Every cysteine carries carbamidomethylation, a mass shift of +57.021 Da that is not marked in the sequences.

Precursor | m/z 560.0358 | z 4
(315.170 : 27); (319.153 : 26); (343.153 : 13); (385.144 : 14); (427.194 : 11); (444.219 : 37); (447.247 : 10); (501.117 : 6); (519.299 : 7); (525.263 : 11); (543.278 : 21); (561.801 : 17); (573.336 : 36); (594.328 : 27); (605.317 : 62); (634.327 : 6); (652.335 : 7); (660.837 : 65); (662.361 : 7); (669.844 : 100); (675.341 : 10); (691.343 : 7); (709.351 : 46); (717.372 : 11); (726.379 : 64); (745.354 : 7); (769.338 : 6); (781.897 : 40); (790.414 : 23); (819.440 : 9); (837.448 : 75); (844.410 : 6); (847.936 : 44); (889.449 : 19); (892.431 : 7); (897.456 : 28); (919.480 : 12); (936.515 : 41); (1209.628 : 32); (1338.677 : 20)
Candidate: TNVEVDQIESWVKDFKDGK - 0.99
Precursor error: +5.8 ppm; Explained intensity: 77%; Cleavages seen: 12 of 18; Measured neutral mass: 2236.114 Da
Identified fragments: y5 at 594.328, y6 at 709.351, y7 at 837.448, y8 at 936.515, y9²⁺ at 561.801, y10 at 1209.628, y10²⁺ at 605.317, y11 at 1338.677, y11²⁺ at 669.844, y12²⁺ at 726.379, y13²⁺ at 790.414, y14²⁺ at 847.936, y15²⁺ at 897.456, b3 at 315.170, b5 at 543.278, y6-H2O at 691.343, y7-H2O at 819.440, y8-NH3 at 919.480, y11-H2O²⁺ at 660.837, y12-H2O²⁺ at 717.372, y13-NH3²⁺ at 781.897, b5-H2O at 525.263, b7-NH3 at 769.338

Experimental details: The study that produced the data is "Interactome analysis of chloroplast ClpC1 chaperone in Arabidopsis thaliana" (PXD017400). Sample: Arabidopsis thaliana. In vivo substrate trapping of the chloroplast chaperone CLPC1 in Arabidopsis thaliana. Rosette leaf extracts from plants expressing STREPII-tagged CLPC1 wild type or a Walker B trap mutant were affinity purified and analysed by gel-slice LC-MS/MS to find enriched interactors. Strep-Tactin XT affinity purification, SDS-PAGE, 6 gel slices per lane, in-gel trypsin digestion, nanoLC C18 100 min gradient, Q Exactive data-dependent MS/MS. The sample: material: rosette leaf, StrepTactin affinity eluate. The proteins underwent trypsin digestion. The experiment used Q Exactive as its mass spectrometer.